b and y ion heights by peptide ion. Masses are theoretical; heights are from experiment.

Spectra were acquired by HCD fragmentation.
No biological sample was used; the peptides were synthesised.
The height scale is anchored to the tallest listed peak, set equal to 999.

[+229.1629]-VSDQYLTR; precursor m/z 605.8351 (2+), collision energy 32
175.119	470	y1
276.167	60	y2
329.239	210	b1
389.251	20	y3
416.271	60	b2
531.298	879	b3
552.314	50	y4
659.356	539	b4
680.373	999	y5
795.400	100	y6
822.419	639	b5
882.432	410	y7
935.504	290	b6
1036.551	260	b7

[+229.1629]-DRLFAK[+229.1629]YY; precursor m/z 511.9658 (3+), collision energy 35
182.081	416	y1
251.153	999	b2++
307.695	166	b3++
345.145	527	y2
345.197	416	b1
381.229	222	b4++
416.748	83	b5++
595.350	888	y7++
702.402	777	y3
773.440	666	y4
832.488	222	b5
920.508	250	y5
1033.592	222	y6

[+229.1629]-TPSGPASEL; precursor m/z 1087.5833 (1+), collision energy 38
261.145	20	y2
331.218	999	b1
348.177	50	y3
428.271	20	b2
515.303	270	b3
516.266	180	y5
572.324	290	b4
573.288	100	y6
660.320	20	y7
669.377	30	b5
740.414	120	b6
757.373	250	y8
827.446	100	b7
956.489	90	b8

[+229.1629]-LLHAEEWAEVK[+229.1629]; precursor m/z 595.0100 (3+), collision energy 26
297.202	140	b3++
332.721	110	b4++
343.254	20	b1
376.276	490	y1
397.242	330	b5++
431.255	50	y5++
456.338	60	b2
461.763	999	b6++
475.344	500	y2
554.803	500	b7++
590.322	659	b8++
593.397	110	b3
604.387	709	y3
654.843	450	b9++
664.434	60	b4
675.424	639	y4
704.377	80	b10++
793.477	70	b5
861.503	180	y5
922.520	150	b6
990.546	70	y6
1108.599	10	b7
1119.588	20	y7

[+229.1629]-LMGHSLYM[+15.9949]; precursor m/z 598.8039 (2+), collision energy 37
166.053	391	y1
329.117	350	y2
334.691	752	b4++
343.254	144	b1
378.207	999	b5++
434.749	103	b6++
474.295	134	b2
531.316	608	b3
668.375	340	b4
755.407	433	b5
868.491	103	b6

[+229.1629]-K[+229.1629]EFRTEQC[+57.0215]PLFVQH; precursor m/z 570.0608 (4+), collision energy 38
156.077	999	y1
284.135	40	y2
294.218	20	b1++
358.739	20	b2++
383.204	20	y3
417.248	70	b6+++
459.935	100	b7+++
510.324	10	b4++
513.278	769	b8+++
530.272	30	y4
545.629	320	b9+++
560.848	10	b5++
583.324	360	b10+++
587.428	20	b1
625.369	100	b6++
632.346	40	b11+++
665.369	20	b12+++
689.398	90	b7++
716.471	20	b2
740.409	30	y6
769.414	300	b8++
817.940	110	b9++
874.482	400	b10++
948.016	110	b11++
997.550	10	b12++

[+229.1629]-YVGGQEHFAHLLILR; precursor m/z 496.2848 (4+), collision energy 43
175.119	772	y1
288.203	295	y2
382.761	68	y6++
393.234	840	b1
401.287	681	y3
492.302	295	b2
500.756	999	b7++
514.371	954	y4
549.323	363	b3
574.290	272	b8++
606.345	363	b4
609.809	227	b9++
627.455	340	y5
678.338	23	b10++
734.403	272	b5
764.514	136	y6
835.551	114	y7
863.446	590	b6
982.620	114	y8
1000.505	68	b7
1147.573	45	b8
1218.610	45	b9

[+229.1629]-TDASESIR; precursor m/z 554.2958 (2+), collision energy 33
175.119	999	y1
288.203	60	y2
331.218	70	b1
375.235	589	y3
446.245	729	b2
517.282	80	b3
604.314	230	b4
662.347	779	y6
733.357	749	b5
777.374	280	y7
820.389	909	b6
933.473	260	b7

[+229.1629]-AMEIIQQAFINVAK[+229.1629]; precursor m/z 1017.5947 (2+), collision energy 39
301.207	370	b1
376.276	559	y1
432.248	270	b2
447.313	519	y2
546.381	180	y3
561.290	999	b3
660.424	340	y4
674.374	689	b4
773.508	150	y5
787.459	390	b5
915.517	220	b6
920.577	130	y6
991.614	130	y7
1043.576	150	b7
1114.613	130	b8
1119.672	80	y8
1247.731	80	y9
1261.681	70	b9
1360.815	50	y10
1374.765	30	b10
1473.899	10	y11
1488.808	10	b11

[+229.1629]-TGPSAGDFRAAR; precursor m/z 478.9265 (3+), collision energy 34
175.119	40	y1
310.685	999	y5++
317.193	40	y3
331.218	20	b1
388.239	60	b2
524.270	20	y10++
552.781	40	y11++
559.793	10	b9++
572.324	40	b4
630.830	20	b11++
643.361	10	b5
700.383	10	b6
815.410	160	b7

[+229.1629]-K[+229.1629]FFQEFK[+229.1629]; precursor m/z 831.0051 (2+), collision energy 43
376.276	689	y1
523.344	470	y2
569.837	40	b5++
587.428	999	b1
652.387	210	y3
734.497	350	b2
780.445	150	y4
881.565	190	b3
927.514	110	y5
1009.624	160	b4
1074.582	110	y6
1138.666	140	b5

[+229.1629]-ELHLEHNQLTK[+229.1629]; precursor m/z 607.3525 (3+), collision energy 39
305.182	300	b3++
359.213	270	b1
361.724	110	b4++
376.276	480	y1
426.245	280	b5++
472.297	500	b2
477.323	999	y2
485.288	270	y6++
494.774	360	b6++
551.796	470	b7++
590.407	599	y3
609.356	879	b3
615.825	280	b8++
672.367	40	b9++
674.880	50	y9++
718.466	330	y4
722.440	460	b4
832.509	539	y5
851.482	729	b5
969.568	70	y6
988.541	50	b6
1098.610	50	y7